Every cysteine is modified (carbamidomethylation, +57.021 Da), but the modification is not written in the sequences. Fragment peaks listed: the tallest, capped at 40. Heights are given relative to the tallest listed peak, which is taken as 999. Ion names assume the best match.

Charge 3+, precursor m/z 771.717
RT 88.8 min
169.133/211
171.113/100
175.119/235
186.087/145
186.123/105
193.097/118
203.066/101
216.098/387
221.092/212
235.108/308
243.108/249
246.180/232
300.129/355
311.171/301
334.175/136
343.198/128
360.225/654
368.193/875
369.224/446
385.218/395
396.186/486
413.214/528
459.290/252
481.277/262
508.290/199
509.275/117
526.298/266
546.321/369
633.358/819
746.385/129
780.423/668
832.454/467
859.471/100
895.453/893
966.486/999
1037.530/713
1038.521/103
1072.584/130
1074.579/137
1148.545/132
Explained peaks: internal GL at 171.113; internal GQ at 186.087; internal GY-CO at 193.097; internal DS at 203.066; internal SQ at 216.098; internal GY at 221.092; internal FS at 235.108; b3 at 243.108; y2 at 246.180; b4 at 300.129; internal IGY at 334.175; y3-NH3 at 343.198; y3 at 360.225; a5 at 385.218; b5-NH3 at 396.186; b5 at 413.214; y4 at 459.290; b6-H2O at 508.290; b6-NH3 at 509.275; b6 at 526.298; y5 at 546.321; y6 at 633.358; b8 at 746.385; y7 at 780.423; b9 at 859.471; y8 at 895.453; y9 at 966.486; y10 at 1037.530; b12 at 1148.545
Top candidate: GGQGLIGYIDSSQAADFSSVNVK, confident
Mods: none | Calculated mass: 2312.1285 Da | Intensity explained: 76% | Bonds covered: 16 of 22 | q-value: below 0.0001 | Precursor neutral mass: 2312.129 Da | Stretches of unproven order: G1-Q3, G7-Y8, D10-S12, V22-K23

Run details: The sample originates from Microbacterium sp. Recorded for this sample: strain: HG3. Protease used: trypsin. Tandem mass spectra were obtained on Q Exactive HF.